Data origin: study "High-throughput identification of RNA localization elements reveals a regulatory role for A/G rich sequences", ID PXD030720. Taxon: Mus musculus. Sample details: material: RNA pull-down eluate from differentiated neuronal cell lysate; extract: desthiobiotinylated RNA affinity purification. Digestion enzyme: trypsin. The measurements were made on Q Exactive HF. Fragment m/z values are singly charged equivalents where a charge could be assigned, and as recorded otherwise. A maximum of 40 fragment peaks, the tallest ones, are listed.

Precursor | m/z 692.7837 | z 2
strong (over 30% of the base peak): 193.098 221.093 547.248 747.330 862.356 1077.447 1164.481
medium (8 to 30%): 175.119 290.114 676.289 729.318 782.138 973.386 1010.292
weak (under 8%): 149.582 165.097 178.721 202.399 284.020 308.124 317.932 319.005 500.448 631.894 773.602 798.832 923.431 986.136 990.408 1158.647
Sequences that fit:
- GYSSQDAEEQDR: near certain, 99%
Mods: none
Formula: C54H81N17O26
Calculated monoisotopic mass: 1383.5539 Da
Mass error: -0.7 ppm
Intensity explained: 82%
Backbone bonds with an ion: 8 of 11
Protein: 182 kDa tankyrase-1-binding protein (Tnks1bp1, P58871)
Location: 909-920
Organism: Mus musculus
Ion assignments: 175.12 y1, 193.10 a2, 221.09 b2, 290.11 b3-H2O, 308.12 b3, 547.25 y4, 676.29 y5, 729.32 y6-H2O, 747.33 y6, 862.36 y7, 973.39 y8-NH3, 990.41 y8, 1077.45 y9, 1164.48 y10